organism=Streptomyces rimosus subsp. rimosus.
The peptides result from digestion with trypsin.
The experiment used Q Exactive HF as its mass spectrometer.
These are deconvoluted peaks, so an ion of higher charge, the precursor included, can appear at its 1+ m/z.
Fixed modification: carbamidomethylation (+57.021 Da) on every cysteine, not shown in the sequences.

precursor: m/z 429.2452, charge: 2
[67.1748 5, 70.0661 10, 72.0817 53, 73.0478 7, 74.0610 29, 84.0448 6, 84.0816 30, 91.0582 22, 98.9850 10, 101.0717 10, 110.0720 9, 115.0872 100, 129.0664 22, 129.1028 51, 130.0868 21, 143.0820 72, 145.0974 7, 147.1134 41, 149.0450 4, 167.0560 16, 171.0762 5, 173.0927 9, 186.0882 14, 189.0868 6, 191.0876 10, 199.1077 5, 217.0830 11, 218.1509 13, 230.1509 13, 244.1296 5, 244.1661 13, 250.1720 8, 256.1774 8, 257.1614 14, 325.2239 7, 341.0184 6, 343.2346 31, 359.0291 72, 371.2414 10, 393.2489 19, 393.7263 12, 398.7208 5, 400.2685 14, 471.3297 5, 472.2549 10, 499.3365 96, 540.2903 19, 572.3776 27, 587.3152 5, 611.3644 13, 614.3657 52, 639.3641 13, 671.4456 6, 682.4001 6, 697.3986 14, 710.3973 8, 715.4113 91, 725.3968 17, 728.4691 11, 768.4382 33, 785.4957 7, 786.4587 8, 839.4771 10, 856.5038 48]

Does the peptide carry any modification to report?
None to report.

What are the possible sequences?
1) AATDVRPK, 99%

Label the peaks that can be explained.
70.0661 = P immonium, 72.0817 = V immonium, 74.0610 = T immonium, 84.0816 = K-NH3 immonium, 115.0872 = a2, 129.1028 = y1-H2O, 130.0868 = y1-NH3, 143.0820 = b2, 145.0974 = int. AT-CO, 147.1134 = y1, 173.0927 = int. AT, 189.0868 = int. TD-CO, 217.0830 = int. TD, 244.1296 = b3, 244.1661 = y2, 250.1720 = y4²⁺, 256.1774 = int. VR, 393.7263 = y7²⁺, 400.2685 = y3, 472.2549 = int. TDVR, 499.3365 = y4, 614.3657 = y5, 697.3986 = y6-H2O, 715.4113 = y6, 768.4382 = y7-H2O

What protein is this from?
Large ribosomal subunit protein bL33 (rpmG2, A0ABY3Z4G1), residues 2 to 9.

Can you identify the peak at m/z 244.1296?
The identity of the m/z 244.1296 peak is b3: the first 3 residues (AAT), charge 1+.

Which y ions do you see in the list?
y1, y2, y3, y4, y5, y6 and y7.